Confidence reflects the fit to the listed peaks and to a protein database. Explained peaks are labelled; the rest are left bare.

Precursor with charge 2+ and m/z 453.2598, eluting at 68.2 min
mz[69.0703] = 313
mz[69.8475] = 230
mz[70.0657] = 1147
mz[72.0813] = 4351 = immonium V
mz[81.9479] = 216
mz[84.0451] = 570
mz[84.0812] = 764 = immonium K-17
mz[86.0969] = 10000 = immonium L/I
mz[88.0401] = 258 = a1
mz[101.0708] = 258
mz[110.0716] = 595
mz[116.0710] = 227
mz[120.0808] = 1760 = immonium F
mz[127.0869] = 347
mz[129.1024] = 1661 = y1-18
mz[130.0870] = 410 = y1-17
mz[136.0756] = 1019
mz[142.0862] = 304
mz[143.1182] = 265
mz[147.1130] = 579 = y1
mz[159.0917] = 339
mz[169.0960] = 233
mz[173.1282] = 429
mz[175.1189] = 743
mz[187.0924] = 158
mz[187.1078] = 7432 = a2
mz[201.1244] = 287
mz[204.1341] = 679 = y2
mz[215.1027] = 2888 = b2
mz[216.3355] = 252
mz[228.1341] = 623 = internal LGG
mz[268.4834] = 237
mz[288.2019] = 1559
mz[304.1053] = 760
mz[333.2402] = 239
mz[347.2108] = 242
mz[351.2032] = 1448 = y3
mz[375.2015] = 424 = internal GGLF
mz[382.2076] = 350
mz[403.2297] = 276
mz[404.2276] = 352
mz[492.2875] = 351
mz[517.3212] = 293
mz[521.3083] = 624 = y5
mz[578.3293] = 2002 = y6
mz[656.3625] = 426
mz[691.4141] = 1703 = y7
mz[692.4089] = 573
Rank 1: DVLGGLFGK
Certainty: 99%
Competing matches: none
Chemical formula: C42H68N10O12
Calculated monoisotopic mass: 904.5018 Da
Bonds covered: 6 of 8
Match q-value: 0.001
Precursor neutral mass: 904.505 Da

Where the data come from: Organism of origin: Maribacter sp. MAR_2009_72. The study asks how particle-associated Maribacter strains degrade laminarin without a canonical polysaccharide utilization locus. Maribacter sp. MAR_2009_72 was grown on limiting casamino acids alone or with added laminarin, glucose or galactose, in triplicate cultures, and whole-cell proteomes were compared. Sample conditions: strain: MAR_2009_72 (DSM 29384); material: cells; medium: HaHa_100V with 0.3 g/L casamino acids; treatment: galactose; dose: 2 g/L; time: harvest at OD600 0.25. Protein digestion was performed with trypsin. The peptide ions were fragmented by HCD; the mass spectrometer was Q Exactive HF.